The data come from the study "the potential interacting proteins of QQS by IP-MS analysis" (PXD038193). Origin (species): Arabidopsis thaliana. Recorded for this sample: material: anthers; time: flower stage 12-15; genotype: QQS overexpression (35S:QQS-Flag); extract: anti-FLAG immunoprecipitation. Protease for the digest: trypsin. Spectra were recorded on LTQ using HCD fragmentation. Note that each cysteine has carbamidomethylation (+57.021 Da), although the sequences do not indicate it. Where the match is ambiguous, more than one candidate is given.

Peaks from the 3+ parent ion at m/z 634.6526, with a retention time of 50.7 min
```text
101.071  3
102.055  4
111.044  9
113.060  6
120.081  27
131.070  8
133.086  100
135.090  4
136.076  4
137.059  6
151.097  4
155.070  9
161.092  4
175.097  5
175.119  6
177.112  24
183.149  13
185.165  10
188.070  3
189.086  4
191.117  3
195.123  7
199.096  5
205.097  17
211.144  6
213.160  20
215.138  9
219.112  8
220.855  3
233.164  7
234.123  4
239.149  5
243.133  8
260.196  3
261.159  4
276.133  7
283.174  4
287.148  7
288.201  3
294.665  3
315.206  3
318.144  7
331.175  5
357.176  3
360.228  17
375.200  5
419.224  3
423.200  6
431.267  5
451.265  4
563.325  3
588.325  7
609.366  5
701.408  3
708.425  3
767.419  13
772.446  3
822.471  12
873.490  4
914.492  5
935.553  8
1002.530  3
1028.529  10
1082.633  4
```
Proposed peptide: PLTCEGELETAIHYLR
Probability correct: 90%
Modified residues: only the fixed ones
Theoretical neutral mass: 1900.9353 Da
Measured neutral mass: 1900.936 Da
Order not shown by the fragments: P1-L2, T3-L8
Peak identities:
m/z 102.055: immonium E
m/z 136.076: immonium Y
m/z 175.119: y1
m/z 183.149: a2
m/z 211.144: b2
m/z 288.201: y2
m/z 294.665: y4^2
m/z 451.265: y3
m/z 588.325: y4
m/z 701.408: y5
m/z 772.446: y6
m/z 873.490: y7
m/z 1002.530: y8